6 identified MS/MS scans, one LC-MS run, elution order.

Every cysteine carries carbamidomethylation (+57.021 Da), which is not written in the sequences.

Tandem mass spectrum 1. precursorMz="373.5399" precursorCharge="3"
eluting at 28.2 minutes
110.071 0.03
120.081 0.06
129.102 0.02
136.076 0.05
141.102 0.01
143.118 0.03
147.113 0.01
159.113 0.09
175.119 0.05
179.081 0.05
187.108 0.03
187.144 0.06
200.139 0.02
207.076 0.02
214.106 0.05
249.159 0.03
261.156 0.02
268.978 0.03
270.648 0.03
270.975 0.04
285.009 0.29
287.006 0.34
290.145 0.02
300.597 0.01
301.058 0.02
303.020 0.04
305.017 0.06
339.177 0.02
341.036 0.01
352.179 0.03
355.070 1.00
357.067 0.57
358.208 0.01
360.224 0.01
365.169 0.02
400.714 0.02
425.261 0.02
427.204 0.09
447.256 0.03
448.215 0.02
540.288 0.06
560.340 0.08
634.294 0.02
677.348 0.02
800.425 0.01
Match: TINIHDHLR, probability 90%
Modifications: none
Cleavages seen: 4 of 8
Protein match: Protein phosphatase PP2A regulatory subunit B (A0A0F7SIR7)
Residues: 332-340
Explained peaks:
110.071 0.03 <immonium H>
120.081 0.06 <unassigned>
129.102 0.02 <unassigned>
136.076 0.05 <unassigned>
141.102 0.01 <unassigned>
143.118 0.03 <unassigned>
147.113 0.01 <unassigned>
159.113 0.09 <unassigned>
175.119 0.05 <y1>
179.081 0.05 <unassigned>
187.108 0.03 <unassigned>
187.144 0.06 <a2>
200.139 0.02 <unassigned>
207.076 0.02 <unassigned>
214.106 0.05 <unassigned>
249.159 0.03 <unassigned>
261.156 0.02 <unassigned>
268.978 0.03 <unassigned>
270.648 0.03 <y4(2+)>
270.975 0.04 <unassigned>
285.009 0.29 <unassigned>
287.006 0.34 <unassigned>
290.145 0.02 <unassigned>
300.597 0.01 <unassigned>
301.058 0.02 <unassigned>
303.020 0.04 <unassigned>
305.017 0.06 <unassigned>
339.177 0.02 <y5(2+)>
341.036 0.01 <unassigned>
352.179 0.03 <unassigned>
355.070 1.00 <unassigned>
357.067 0.57 <unassigned>
358.208 0.01 <unassigned>
360.224 0.01 <unassigned>
365.169 0.02 <unassigned>
400.714 0.02 <unassigned>
425.261 0.02 <y3>
427.204 0.09 <unassigned>
447.256 0.03 <unassigned>
448.215 0.02 <unassigned>
540.288 0.06 <y4>
560.340 0.08 <unassigned>
634.294 0.02 <unassigned>
677.348 0.02 <y5>
800.425 0.01 <unassigned>

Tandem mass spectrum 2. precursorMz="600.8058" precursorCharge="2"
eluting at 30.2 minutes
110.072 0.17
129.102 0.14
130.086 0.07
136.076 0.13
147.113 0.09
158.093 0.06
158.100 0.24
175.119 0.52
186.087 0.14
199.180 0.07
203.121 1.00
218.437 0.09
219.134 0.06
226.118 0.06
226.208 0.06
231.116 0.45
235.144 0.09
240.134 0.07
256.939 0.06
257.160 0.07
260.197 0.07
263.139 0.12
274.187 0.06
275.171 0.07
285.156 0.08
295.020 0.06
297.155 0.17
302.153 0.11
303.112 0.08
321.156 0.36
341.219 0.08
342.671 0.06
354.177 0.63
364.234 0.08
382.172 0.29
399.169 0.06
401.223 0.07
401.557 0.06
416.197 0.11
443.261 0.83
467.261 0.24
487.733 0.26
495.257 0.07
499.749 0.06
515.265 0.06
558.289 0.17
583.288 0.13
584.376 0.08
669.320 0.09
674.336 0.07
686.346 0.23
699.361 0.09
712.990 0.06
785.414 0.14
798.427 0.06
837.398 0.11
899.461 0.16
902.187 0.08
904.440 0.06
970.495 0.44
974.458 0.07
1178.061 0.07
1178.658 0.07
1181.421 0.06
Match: MVANVQDPAQK, probability 99%
Modifications: none
Cleavages seen: 8 of 10
Protein match: UTP--glucose-1-phosphate uridylyltransferase (A0A0F7SP94)
Residues: 43-53
Explained peaks:
110.072 0.17 <unassigned>
129.102 0.14 <y1-H2O>
130.086 0.07 <y1-NH3>
136.076 0.13 <unassigned>
147.113 0.09 <y1>
158.093 0.06 <int. AN-CO>
158.100 0.24 <unassigned>
175.119 0.52 <unassigned>
186.087 0.14 <int. AN>
199.180 0.07 <unassigned>
203.121 1.00 <a2>
218.437 0.09 <unassigned>
219.134 0.06 <unassigned>
226.118 0.06 <unassigned>
226.208 0.06 <unassigned>
231.116 0.45 <b2>
235.144 0.09 <unassigned>
240.134 0.07 <unassigned>
256.939 0.06 <unassigned>
257.160 0.07 <y2-H2O>
260.197 0.07 <unassigned>
263.139 0.12 <unassigned>
274.187 0.06 <unassigned>
275.171 0.07 <y2>
285.156 0.08 <int. VAN>
295.020 0.06 <unassigned>
297.155 0.17 <int. PAQ>
302.153 0.11 <b3>
303.112 0.08 <unassigned>
321.156 0.36 <unassigned>
341.219 0.08 <unassigned>
342.671 0.06 <unassigned>
354.177 0.63 <unassigned>
364.234 0.08 <unassigned>
382.172 0.29 <unassigned>
399.169 0.06 <b4-NH3>
401.223 0.07 <unassigned>
401.557 0.06 <unassigned>
416.197 0.11 <b4>
443.261 0.83 <y4>
467.261 0.24 <unassigned>
487.733 0.26 <unassigned>
495.257 0.07 <unassigned>
499.749 0.06 <unassigned>
515.265 0.06 <b5>
558.289 0.17 <y5>
583.288 0.13 <unassigned>
584.376 0.08 <unassigned>
669.320 0.09 <y6-NH3>
674.336 0.07 <unassigned>
686.346 0.23 <y6>
699.361 0.09 <unassigned>
712.990 0.06 <unassigned>
785.414 0.14 <y7>
798.427 0.06 <unassigned>
837.398 0.11 <b8-H2O>
899.461 0.16 <y8>
902.187 0.08 <unassigned>
904.440 0.06 <unassigned>
970.495 0.44 <y9>
974.458 0.07 <unassigned>
1178.061 0.07 <unassigned>
1178.658 0.07 <unassigned>
1181.421 0.06 <unassigned>

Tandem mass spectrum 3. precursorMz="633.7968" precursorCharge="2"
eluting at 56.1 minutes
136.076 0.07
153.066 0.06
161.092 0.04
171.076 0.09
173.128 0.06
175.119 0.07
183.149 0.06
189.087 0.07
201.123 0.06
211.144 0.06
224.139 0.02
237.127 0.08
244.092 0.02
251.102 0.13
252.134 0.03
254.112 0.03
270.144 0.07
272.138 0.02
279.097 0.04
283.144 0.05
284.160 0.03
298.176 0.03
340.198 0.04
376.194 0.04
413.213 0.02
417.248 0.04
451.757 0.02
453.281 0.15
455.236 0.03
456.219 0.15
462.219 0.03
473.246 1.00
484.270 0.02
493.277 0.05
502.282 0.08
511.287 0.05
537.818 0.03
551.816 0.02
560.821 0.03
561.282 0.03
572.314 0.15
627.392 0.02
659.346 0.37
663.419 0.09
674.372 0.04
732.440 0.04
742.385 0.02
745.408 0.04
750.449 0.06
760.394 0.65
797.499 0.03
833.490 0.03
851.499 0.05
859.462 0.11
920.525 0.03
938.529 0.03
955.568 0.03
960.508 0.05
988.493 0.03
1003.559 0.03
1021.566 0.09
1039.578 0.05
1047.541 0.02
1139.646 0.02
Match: DYDQALVDAEK, probability 90%
Modifications: none
Cleavages seen: 5 of 10
Protein match: Molecular co-chaperone STI1 (A0A0F7SZ19)
Residues: 53-63
Explained peaks:
136.076 0.07 <immonium Y>
153.066 0.06 <unassigned>
161.092 0.04 <unassigned>
171.076 0.09 <unassigned>
173.128 0.06 <unassigned>
175.119 0.07 <unassigned>
183.149 0.06 <unassigned>
189.087 0.07 <unassigned>
201.123 0.06 <unassigned>
211.144 0.06 <unassigned>
224.139 0.02 <unassigned>
237.127 0.08 <unassigned>
244.092 0.02 <unassigned>
251.102 0.13 <a2>
252.134 0.03 <unassigned>
254.112 0.03 <unassigned>
270.144 0.07 <unassigned>
272.138 0.02 <unassigned>
279.097 0.04 <b2>
283.144 0.05 <unassigned>
284.160 0.03 <unassigned>
298.176 0.03 <unassigned>
340.198 0.04 <unassigned>
376.194 0.04 <unassigned>
413.213 0.02 <unassigned>
417.248 0.04 <unassigned>
451.757 0.02 <unassigned>
453.281 0.15 <unassigned>
455.236 0.03 <unassigned>
456.219 0.15 <unassigned>
462.219 0.03 <y4>
473.246 1.00 <unassigned>
484.270 0.02 <unassigned>
493.277 0.05 <unassigned>
502.282 0.08 <unassigned>
511.287 0.05 <unassigned>
537.818 0.03 <unassigned>
551.816 0.02 <unassigned>
560.821 0.03 <unassigned>
561.282 0.03 <y5>
572.314 0.15 <unassigned>
627.392 0.02 <unassigned>
659.346 0.37 <unassigned>
663.419 0.09 <unassigned>
674.372 0.04 <y6>
732.440 0.04 <unassigned>
742.385 0.02 <unassigned>
745.408 0.04 <y7>
750.449 0.06 <unassigned>
760.394 0.65 <unassigned>
797.499 0.03 <unassigned>
833.490 0.03 <unassigned>
851.499 0.05 <unassigned>
859.462 0.11 <unassigned>
920.525 0.03 <unassigned>
938.529 0.03 <unassigned>
955.568 0.03 <unassigned>
960.508 0.05 <unassigned>
988.493 0.03 <y9>
1003.559 0.03 <unassigned>
1021.566 0.09 <unassigned>
1039.578 0.05 <unassigned>
1047.541 0.02 <unassigned>
1139.646 0.02 <unassigned>

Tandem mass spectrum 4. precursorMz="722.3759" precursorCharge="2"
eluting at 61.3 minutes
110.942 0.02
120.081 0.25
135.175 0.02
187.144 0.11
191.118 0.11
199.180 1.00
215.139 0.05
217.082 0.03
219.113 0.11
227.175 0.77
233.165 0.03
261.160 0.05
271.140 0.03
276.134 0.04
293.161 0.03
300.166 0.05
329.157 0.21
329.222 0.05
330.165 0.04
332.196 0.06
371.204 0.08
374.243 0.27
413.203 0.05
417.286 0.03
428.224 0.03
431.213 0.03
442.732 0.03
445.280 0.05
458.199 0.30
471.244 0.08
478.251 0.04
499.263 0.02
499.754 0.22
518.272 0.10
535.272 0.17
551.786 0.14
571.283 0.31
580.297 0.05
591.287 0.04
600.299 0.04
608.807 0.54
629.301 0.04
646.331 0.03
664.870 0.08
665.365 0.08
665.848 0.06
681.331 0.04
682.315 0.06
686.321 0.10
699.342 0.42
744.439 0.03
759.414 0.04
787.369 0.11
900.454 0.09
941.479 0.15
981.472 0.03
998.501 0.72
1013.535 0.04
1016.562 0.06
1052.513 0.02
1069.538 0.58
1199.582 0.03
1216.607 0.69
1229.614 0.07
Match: TISEILTGPNNER, probability 90%
Modifications: none
Cleavages seen: 6 of 12
Protein match: Nitrogen regulatory protein areA GATA-like domain-containing protein (A0A0F7SKR6)
Residues: 143-155
Explained peaks:
110.942 0.02 <unassigned>
120.081 0.25 <unassigned>
135.175 0.02 <unassigned>
187.144 0.11 <a2>
191.118 0.11 <unassigned>
199.180 1.00 <unassigned>
215.139 0.05 <b2>
217.082 0.03 <unassigned>
219.113 0.11 <unassigned>
227.175 0.77 <unassigned>
233.165 0.03 <unassigned>
261.160 0.05 <unassigned>
271.140 0.03 <unassigned>
276.134 0.04 <unassigned>
293.161 0.03 <unassigned>
300.166 0.05 <unassigned>
329.157 0.21 <unassigned>
329.222 0.05 <unassigned>
330.165 0.04 <unassigned>
332.196 0.06 <unassigned>
371.204 0.08 <unassigned>
374.243 0.27 <unassigned>
413.203 0.05 <b4-H2O>
417.286 0.03 <unassigned>
428.224 0.03 <unassigned>
431.213 0.03 <b4>
442.732 0.03 <unassigned>
445.280 0.05 <unassigned>
458.199 0.30 <unassigned>
471.244 0.08 <unassigned>
478.251 0.04 <unassigned>
499.263 0.02 <unassigned>
499.754 0.22 <unassigned>
518.272 0.10 <unassigned>
535.272 0.17 <unassigned>
551.786 0.14 <unassigned>
571.283 0.31 <unassigned>
580.297 0.05 <unassigned>
591.287 0.04 <unassigned>
600.299 0.04 <unassigned>
608.807 0.54 <unassigned>
629.301 0.04 <y5>
646.331 0.03 <unassigned>
664.870 0.08 <unassigned>
665.365 0.08 <unassigned>
665.848 0.06 <unassigned>
681.331 0.04 <unassigned>
682.315 0.06 <unassigned>
686.321 0.10 <y6>
699.342 0.42 <unassigned>
744.439 0.03 <unassigned>
759.414 0.04 <unassigned>
787.369 0.11 <y7>
900.454 0.09 <y8>
941.479 0.15 <unassigned>
981.472 0.03 <unassigned>
998.501 0.72 <unassigned>
1013.535 0.04 <y9>
1016.562 0.06 <unassigned>
1052.513 0.02 <unassigned>
1069.538 0.58 <unassigned>
1199.582 0.03 <unassigned>
1216.607 0.69 <unassigned>
1229.614 0.07 <y11>

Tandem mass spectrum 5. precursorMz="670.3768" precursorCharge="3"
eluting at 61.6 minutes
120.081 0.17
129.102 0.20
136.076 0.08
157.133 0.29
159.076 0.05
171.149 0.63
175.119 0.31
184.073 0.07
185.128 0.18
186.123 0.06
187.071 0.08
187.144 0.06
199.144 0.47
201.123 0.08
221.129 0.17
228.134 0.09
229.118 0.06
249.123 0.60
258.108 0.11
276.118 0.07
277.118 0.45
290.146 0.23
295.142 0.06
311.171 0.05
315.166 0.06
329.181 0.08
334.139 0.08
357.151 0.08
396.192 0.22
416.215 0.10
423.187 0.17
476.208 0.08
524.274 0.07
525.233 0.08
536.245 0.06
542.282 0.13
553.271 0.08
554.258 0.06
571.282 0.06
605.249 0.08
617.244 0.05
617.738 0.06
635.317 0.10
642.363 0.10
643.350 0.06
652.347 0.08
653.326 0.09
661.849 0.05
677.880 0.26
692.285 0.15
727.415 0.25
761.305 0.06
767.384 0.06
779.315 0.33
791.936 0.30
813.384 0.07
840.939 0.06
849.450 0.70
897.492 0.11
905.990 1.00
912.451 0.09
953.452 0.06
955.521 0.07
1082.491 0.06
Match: VVIDEVAEK(gg)LRPENKR, probability 95%
Modifications: a diglycine remnant of ubiquitin on K9
Cleavages seen: 9 of 15
Protein match: alpha-1,3-glucan synthase (A0A0F7SQK3)
Residues: 1423-1438
Explained peaks:
120.081 0.17 <unassigned>
129.102 0.20 <unassigned>
136.076 0.08 <unassigned>
157.133 0.29 <unassigned>
159.076 0.05 <unassigned>
171.149 0.63 <a2>
175.119 0.31 <y1>
184.073 0.07 <unassigned>
185.128 0.18 <unassigned>
186.123 0.06 <unassigned>
187.071 0.08 <unassigned>
187.144 0.06 <unassigned>
199.144 0.47 <b2>
201.123 0.08 <int. ID-CO>
221.129 0.17 <unassigned>
228.134 0.09 <unassigned>
229.118 0.06 <int. ID>
249.123 0.60 <unassigned>
258.108 0.11 <unassigned>
276.118 0.07 <unassigned>
277.118 0.45 <unassigned>
290.146 0.23 <unassigned>
295.142 0.06 <unassigned>
311.171 0.05 <unassigned>
315.166 0.06 <unassigned>
329.181 0.08 <unassigned>
334.139 0.08 <unassigned>
357.151 0.08 <unassigned>
396.192 0.22 <unassigned>
416.215 0.10 <unassigned>
423.187 0.17 <unassigned>
476.208 0.08 <unassigned>
524.274 0.07 <unassigned>
525.233 0.08 <unassigned>
536.245 0.06 <unassigned>
542.282 0.13 <unassigned>
553.271 0.08 <unassigned>
554.258 0.06 <unassigned>
571.282 0.06 <unassigned>
605.249 0.08 <unassigned>
617.244 0.05 <unassigned>
617.738 0.06 <unassigned>
635.317 0.10 <unassigned>
642.363 0.10 <y9(2+)>
643.350 0.06 <y5>
652.347 0.08 <unassigned>
653.326 0.09 <unassigned>
661.849 0.05 <unassigned>
677.880 0.26 <y10(2+)>
692.285 0.15 <unassigned>
727.415 0.25 <y11(2+)>
761.305 0.06 <unassigned>
767.384 0.06 <unassigned>
779.315 0.33 <unassigned>
791.936 0.30 <y12(2+)>
813.384 0.07 <unassigned>
840.939 0.06 <y13-NH3(2+)>
849.450 0.70 <y13(2+)>
897.492 0.11 <unassigned>
905.990 1.00 <y14(2+)>
912.451 0.09 <unassigned>
953.452 0.06 <unassigned>
955.521 0.07 <y15(2+)>
1082.491 0.06 <unassigned>

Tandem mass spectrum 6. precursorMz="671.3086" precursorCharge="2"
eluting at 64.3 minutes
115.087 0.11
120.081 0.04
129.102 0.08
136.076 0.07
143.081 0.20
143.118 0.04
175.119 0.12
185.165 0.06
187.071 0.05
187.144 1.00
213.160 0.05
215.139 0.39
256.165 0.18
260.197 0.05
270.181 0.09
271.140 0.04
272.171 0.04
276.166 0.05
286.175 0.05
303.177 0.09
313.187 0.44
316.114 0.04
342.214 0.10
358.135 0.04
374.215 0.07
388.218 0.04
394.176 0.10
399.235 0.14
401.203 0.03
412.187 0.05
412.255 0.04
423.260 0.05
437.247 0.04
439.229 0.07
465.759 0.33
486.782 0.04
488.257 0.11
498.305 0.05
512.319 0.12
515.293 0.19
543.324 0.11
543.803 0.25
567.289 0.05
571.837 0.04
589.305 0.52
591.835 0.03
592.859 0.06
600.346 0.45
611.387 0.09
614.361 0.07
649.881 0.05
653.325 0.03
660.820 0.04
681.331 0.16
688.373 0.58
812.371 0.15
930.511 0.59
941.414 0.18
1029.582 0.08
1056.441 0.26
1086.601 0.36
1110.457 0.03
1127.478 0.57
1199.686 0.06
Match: TLADEMNQYTR, probability 99%
Modifications: none
Cleavages seen: 9 of 10
Protein match: Translational repressor Pumilio/PUF3 and related RNA-binding proteins (Puf superfamily) (A0A0F7SWM9)
Residues: 600-610
Explained peaks:
115.087 0.11 <unassigned>
120.081 0.04 <unassigned>
129.102 0.08 <unassigned>
136.076 0.07 <immonium Y>
143.081 0.20 <unassigned>
143.118 0.04 <unassigned>
175.119 0.12 <y1>
185.165 0.06 <unassigned>
187.071 0.05 <unassigned>
187.144 1.00 <a2>
213.160 0.05 <unassigned>
215.139 0.39 <b2>
256.165 0.18 <unassigned>
260.197 0.05 <unassigned>
270.181 0.09 <unassigned>
271.140 0.04 <unassigned>
272.171 0.04 <unassigned>
276.166 0.05 <y2>
286.175 0.05 <b3>
303.177 0.09 <unassigned>
313.187 0.44 <unassigned>
316.114 0.04 <int. ADE>
342.214 0.10 <unassigned>
358.135 0.04 <unassigned>
374.215 0.07 <unassigned>
388.218 0.04 <unassigned>
394.176 0.10 <unassigned>
399.235 0.14 <unassigned>
401.203 0.03 <b4>
412.187 0.05 <unassigned>
412.255 0.04 <unassigned>
423.260 0.05 <unassigned>
437.247 0.04 <unassigned>
439.229 0.07 <y3>
465.759 0.33 <unassigned>
486.782 0.04 <unassigned>
488.257 0.11 <unassigned>
498.305 0.05 <unassigned>
512.319 0.12 <unassigned>
515.293 0.19 <unassigned>
543.324 0.11 <unassigned>
543.803 0.25 <unassigned>
567.289 0.05 <y4>
571.837 0.04 <unassigned>
589.305 0.52 <unassigned>
591.835 0.03 <unassigned>
592.859 0.06 <unassigned>
600.346 0.45 <unassigned>
611.387 0.09 <unassigned>
614.361 0.07 <unassigned>
649.881 0.05 <unassigned>
653.325 0.03 <unassigned>
660.820 0.04 <unassigned>
681.331 0.16 <y5>
688.373 0.58 <unassigned>
812.371 0.15 <y6>
930.511 0.59 <unassigned>
941.414 0.18 <y7>
1029.582 0.08 <unassigned>
1056.441 0.26 <y8>
1086.601 0.36 <unassigned>
1110.457 0.03 <y9-NH3>
1127.478 0.57 <y9>
1199.686 0.06 <unassigned>

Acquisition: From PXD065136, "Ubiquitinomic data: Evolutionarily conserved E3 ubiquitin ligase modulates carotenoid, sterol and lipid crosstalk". Sample organism: Phaffia rhodozyma. The digestion used trypsin. Acquired on Q Exactive HF-X with HCD.